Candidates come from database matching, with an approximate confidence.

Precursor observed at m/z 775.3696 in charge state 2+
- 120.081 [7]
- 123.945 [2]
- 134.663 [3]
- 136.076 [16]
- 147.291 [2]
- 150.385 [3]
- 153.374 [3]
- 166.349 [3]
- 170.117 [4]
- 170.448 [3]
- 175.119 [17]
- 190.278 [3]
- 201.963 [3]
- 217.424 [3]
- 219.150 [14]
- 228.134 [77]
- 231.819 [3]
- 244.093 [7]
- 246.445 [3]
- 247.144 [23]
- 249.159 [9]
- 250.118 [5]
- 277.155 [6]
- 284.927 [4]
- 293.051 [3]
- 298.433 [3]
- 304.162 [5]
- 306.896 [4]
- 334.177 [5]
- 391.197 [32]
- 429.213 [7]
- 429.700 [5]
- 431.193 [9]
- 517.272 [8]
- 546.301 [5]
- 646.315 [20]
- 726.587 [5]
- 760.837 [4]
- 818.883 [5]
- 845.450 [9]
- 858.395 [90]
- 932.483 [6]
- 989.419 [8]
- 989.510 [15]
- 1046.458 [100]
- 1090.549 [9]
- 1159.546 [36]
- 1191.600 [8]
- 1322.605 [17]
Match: INYIGMPDEAAAER (very strong)
Modified residues: none
Chemical formula: C66H104N18O23S
Error: +0.3 ppm
Backbone bonds with an ion: 8 of 13
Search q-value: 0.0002
Taxon: Candidatus Thiodictyon
Order taken from the database: I1-N2, G5-M6, P7-D8
Assigned peaks: 175.119 -> y1, 304.162 -> y2, 517.272 -> y5, 646.315 -> y6, 858.395 -> y8, 429.700 -> y8^2, 1046.458 -> y10, 1159.546 -> y11, 1322.605 -> y12, 228.134 -> b2, 391.197 -> b3, 429.213 -> y4-NH3, 249.159 -> internal YI-CO, 277.155 -> internal YI, 334.177 -> internal YIG, 136.076 -> imm Y
Further peaks fit a co-eluting peptide: VFLTTGSGEITVNGR [z=2] - 247.144 -> b2, 546.301 -> y5, 845.450 -> y8, 932.483 -> y9, 1090.549 -> y11, 1191.600 -> y12

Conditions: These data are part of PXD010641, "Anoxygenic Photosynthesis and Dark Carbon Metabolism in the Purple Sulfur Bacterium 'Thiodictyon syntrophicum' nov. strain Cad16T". Organism: Candidatus Thiodictyon syntrophicum str. Cad16. Sample details: strain: Cad16T; genome: GCA_002813775.1; material: cells from in situ dialysis bag culture; medium: autotrophic Pfennig's medium II; setting: Lake Cadagno chemocline, in situ. Proteins were proteolysed with trypsin. Spectra were acquired by HCD fragmentation; the instrument was Q Exactive.